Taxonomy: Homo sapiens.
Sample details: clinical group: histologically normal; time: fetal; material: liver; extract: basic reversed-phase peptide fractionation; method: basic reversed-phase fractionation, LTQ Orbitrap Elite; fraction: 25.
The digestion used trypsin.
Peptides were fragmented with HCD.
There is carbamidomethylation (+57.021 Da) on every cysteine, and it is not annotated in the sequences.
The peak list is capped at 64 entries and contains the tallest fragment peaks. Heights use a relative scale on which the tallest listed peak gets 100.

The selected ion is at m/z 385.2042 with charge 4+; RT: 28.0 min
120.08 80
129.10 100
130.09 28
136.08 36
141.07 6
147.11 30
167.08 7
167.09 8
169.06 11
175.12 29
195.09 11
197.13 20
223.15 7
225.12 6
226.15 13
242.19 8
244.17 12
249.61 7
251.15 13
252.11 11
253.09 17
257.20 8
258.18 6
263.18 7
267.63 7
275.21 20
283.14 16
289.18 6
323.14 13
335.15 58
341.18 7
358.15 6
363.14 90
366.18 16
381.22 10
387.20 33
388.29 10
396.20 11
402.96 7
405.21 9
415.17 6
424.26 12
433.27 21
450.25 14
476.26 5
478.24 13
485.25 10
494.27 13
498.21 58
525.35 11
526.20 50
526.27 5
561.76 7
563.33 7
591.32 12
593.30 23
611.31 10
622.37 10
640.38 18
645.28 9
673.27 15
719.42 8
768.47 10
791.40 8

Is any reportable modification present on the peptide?
Yes, the peptide bears cyclisation to pyroglutamate on the N-terminus.

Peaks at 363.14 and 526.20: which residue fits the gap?
The distance between the peaks is 163.06, which fits the residue mass of tyrosine (Y), 163.06.

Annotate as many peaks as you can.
{"y1": 147.11, "y2": 275.21, "y3": 388.29, "y4": 525.35, "y4^2": 263.18, "y5": 640.38, "y6": 768.47, "y7^2": 433.27, "y7^3": 289.18, "y12^3": 476.26, "b2": 169.06, "b4": 363.14, "b5": 526.20, "b6": 673.27, "y1-H2O": 129.10, "y1-NH3": 130.09, "y2-H2O": 257.20, "y2-NH3": 258.18, "y5-H2O": 622.37, "y7-H2O^2": 424.26, "a2": 141.07, "a4": 335.15, "a5": 498.21, "a6": 645.28, "internal GH-CO": 167.09, "internal GH": 195.09, "internal HL-CO": 223.15, "internal PK": 226.15, "internal LK": 242.19, "internal HL": 251.15, "internal GGH": 252.11, "internal DH": 253.09, "internal PKD": 341.18, "internal GHY": 358.15, "internal DHL": 366.18, "internal GGHY": 415.17, "internal PKDH": 478.24, "internal KDHL": 494.27, "internal PKDHL": 591.32, "internal PKDHLK": 719.42, "F immonium": 120.08, "Y immonium": 136.08}

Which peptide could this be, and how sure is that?
(pyro)-QGGHYFPKDHLKK (confidence 99%)

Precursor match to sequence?
Computed m/z 385.2032, giving +2.6 ppm error.

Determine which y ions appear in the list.
y1, y2, y3, y4, y5, y6, y7 and y12.